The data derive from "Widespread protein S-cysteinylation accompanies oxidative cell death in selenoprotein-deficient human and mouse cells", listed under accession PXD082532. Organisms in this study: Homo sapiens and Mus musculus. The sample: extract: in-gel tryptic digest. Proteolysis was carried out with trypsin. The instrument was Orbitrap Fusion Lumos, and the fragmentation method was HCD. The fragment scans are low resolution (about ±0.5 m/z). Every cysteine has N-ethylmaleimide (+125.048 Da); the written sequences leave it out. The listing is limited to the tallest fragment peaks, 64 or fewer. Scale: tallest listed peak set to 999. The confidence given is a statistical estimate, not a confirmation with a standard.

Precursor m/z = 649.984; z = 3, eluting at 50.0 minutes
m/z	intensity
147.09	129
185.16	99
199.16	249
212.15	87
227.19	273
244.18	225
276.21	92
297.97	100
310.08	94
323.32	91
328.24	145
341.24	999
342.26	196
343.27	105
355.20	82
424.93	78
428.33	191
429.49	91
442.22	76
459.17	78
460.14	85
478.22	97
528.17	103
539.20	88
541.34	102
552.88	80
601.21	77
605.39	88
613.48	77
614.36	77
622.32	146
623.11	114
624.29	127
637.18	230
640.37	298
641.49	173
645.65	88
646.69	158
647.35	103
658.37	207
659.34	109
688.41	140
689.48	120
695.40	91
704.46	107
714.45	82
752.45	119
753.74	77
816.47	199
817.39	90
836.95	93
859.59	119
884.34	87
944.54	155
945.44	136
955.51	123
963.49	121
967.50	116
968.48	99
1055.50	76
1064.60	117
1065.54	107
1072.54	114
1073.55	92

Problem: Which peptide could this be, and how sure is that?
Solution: EKDSPTPETFQM(+15.99)LSPPK
Match confidence: secure, 99%

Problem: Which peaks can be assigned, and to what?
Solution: [(341.24, "y3"), (640.37, "b6-H2O"), (227.19, "y2-NH3"), (244.18, "y2"), (658.37, "b6"), (816.47, "y7"), (428.33, "y4"), (688.41, "y6"), (147.09, "y1"), (963.49, "y8"), (1064.60, "y9"), (967.50, "b9-H2O"), (659.34, "b6 isotope"), (704.46, "b12^2"), (541.34, "y5"), (695.40, "b12-H2O^2"), (817.39, "y7 isotope"), (884.34, "b8"), (355.20, "b3-H2O"), (442.22, "b4-H2O")]

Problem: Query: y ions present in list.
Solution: y1, y2, y3, y4, y5, y6, y7, y8 and y9.

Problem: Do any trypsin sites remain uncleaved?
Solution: Yes; the enzyme missed 1, after K2.